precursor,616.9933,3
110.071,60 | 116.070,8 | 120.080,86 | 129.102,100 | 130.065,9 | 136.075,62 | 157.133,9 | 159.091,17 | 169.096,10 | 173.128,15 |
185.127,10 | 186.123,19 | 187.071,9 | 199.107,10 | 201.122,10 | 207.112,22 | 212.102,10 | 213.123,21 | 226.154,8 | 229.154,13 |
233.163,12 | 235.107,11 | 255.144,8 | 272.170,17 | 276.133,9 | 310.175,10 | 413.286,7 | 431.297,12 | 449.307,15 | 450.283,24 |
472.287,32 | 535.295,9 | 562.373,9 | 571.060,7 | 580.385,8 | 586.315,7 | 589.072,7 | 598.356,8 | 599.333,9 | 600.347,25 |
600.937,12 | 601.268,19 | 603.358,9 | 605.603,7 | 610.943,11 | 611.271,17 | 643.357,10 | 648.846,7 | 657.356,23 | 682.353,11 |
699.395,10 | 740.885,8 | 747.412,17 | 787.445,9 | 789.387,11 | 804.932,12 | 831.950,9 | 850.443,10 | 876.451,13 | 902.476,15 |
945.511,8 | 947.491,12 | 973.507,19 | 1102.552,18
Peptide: ADEGRLFLAEFQSIPR (very high)
Modifications: none | Elemental formula: C83H129N23O25 | Matched intensity: 28% | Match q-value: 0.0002 | From protein: Receptor-type tyrosine-protein phosphatase C (PTPRC, P08575) | Stretches of unproven order: A1-D2, E3-F7, S13-I14, P15-R16
Labelled peaks:
120.080  imm F
187.071  b(2)
255.144  y(2)-NH3
272.170  y(2)
472.287  y(4)
600.347  y(5)
747.412  y(6)
789.387  b(7)
831.950  y(14) 2+
876.451  y(7)
902.476  b(8)
945.511  a(9)
947.491  y(8)
973.507  b(9)
1102.552  b(10)

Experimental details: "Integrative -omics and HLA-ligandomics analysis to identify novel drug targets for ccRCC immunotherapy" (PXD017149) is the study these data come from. The biological material was derived from Homo sapiens. Sample conditions: material: tumor tissue; clinical group: clear cell renal cell carcinoma; extract: HLA class II peptides (Tü39 and L243 immunoprecipitation). Measurement was carried out with no protease digestion. Instrument used: LTQ Orbitrap. Fragmentation used: HCD.